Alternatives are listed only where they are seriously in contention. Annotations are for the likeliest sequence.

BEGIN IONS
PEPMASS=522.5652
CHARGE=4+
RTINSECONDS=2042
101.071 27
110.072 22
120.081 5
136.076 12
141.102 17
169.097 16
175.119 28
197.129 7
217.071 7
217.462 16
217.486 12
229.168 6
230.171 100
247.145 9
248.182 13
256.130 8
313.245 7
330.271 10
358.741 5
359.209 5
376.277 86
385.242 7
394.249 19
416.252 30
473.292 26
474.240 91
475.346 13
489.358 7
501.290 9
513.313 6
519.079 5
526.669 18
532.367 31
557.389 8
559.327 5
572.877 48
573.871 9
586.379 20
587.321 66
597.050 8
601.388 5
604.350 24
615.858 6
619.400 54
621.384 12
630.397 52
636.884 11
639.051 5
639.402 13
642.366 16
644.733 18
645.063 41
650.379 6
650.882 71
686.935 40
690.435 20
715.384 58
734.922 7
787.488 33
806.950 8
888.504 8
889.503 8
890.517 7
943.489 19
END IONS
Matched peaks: y1 +K[TMT6plex] 376.277; y2 +V 475.346; y3 +G 532.367; y4 +S 619.400; y5 +A 690.435; y6 +P 787.488; y6 2+ 394.249; y7 2+ +K[TMT6plex] 572.877; y8 2+ +D 630.397; y9 2+ +L 686.935; b1 +[TMT6plex]-E 359.209; b2 +D 474.240; b3 +L 587.321; b4 +Q 715.384; b6 +LD 943.489; b7 2+ +K[TMT6plex] 650.882; b9 2+ +PA 734.922; b11 2+ +SG 806.950; y4-H2O 601.388; y6-H2O 2+ 385.242; y8-H2O 2+ 621.384; b7-NH3 2+ 642.366; a3 559.327; internal PA-CO 141.102; internal PA 169.097; internal PAS 256.130; internal DK[TMT6plex] 473.292; internal LDK[TMT6plex] 586.379; imm. Q 101.071; tag ion 230.171
Candidate peptides:
#1 [TMT6plex]-EDLQLDK[TMT6plex]PASGVK[TMT6plex] (prob. 99%)
Chemical formula: C84[13C]12H162N19[15N]3O28
Theoretical neutral mass: 2086.2243 Da
Error: +3.6 ppm
Intensity explained: 71%
Cleavages seen: 12 of 12
Species: Rattus norvegicus
Neutral mass: 2086.232 Da
Stretches of unproven order: none

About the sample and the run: Biological source: Rattus norvegicus. Digested with trypsin. The mass spectrometer used was Q Exactive HF, with HCD as the fragmentation method.